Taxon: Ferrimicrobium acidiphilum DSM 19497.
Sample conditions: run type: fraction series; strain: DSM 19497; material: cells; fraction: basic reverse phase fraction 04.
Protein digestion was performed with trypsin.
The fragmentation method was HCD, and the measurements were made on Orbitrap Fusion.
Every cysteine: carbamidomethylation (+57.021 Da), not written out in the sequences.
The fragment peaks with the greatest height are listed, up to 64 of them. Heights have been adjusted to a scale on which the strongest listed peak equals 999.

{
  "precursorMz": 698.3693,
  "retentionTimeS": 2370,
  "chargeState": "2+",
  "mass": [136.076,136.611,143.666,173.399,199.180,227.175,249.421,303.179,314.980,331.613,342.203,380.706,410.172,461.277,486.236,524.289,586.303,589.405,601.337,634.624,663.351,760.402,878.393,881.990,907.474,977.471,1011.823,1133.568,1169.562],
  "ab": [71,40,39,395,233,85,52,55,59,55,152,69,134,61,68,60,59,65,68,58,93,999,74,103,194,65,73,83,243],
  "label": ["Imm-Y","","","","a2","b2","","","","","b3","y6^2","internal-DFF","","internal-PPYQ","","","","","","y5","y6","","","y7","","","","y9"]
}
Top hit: IIDFFPPYQQK
How sure: 99%
Runners-up: -
Calculated mass: 1394.7234 Da
Mass error: +0.4 ppm
Matched intensity: 62%
Cleavages seen: 5 of 10
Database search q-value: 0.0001
From protein: Twitching mobility protein (pilT1, A0A0D8FYA7)
Species: Ferrimicrobium acidiphilum
Precursor neutral mass: 1394.724 Da
Residues whose order the peaks leave open: P7-K11